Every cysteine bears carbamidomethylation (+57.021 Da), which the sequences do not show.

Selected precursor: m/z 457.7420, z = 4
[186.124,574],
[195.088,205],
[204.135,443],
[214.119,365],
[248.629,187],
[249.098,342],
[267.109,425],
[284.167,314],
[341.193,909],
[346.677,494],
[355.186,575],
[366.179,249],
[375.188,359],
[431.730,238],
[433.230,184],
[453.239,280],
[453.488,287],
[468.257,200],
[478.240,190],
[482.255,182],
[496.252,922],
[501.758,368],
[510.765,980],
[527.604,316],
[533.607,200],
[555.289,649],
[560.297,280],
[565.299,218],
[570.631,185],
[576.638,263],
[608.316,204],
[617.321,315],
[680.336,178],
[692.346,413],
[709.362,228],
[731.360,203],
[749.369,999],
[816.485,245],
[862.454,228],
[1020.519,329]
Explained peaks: y2-H2O+ 186.124, int(GH) 195.088, y2+ 204.135, int(VN) 214.119, b4++ 248.629, int(EH-H2O) 249.098, int(EH) 267.109, y3+ 341.193, y6++ 346.677, b6++ 355.186, int(EHV) 366.179, y7++ 375.188, y8++ 431.730, b8++ 433.230, p-H2O++++ 453.239, p-NH3++++ 453.488, a4+ 468.257, b4-H2O+ 478.240, y9++ 482.255, b4+ 496.252, y10-H2O++ 501.758, y10++ 510.765, y15+++ 533.607, y5+ 555.289, y11++ 560.297, y12-H2O++ 608.316, y12++ 617.321, y6+ 692.346, b6+ 709.362, y7-H2O+ 731.360, y7+ 749.369, y8+ 862.454, y10+ 1020.519
Possible peptides: {"TKEHVNVGTIGHVDHGK": "very high, 99%"}
Calculated mass: 1826.9387 Da
Bonds covered: 12 of 16
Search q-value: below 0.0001
Measured neutral mass: 1826.939 Da
Order not shown by the fragments: T1-K2, E3-H4, V13-D14, G16-K17

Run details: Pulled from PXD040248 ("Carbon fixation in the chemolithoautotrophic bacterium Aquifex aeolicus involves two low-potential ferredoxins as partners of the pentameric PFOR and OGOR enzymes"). Sampled organism(s): Aquifex aeolicus. Sample details: strain: VF5; material: cells; medium: SME mineral medium with H2/CO2 and thiosulfate; time: late exponential phase; extract: soluble fraction. Digestion of the proteins employed trypsin. Spectra were recorded on Q Exactive using HCD fragmentation.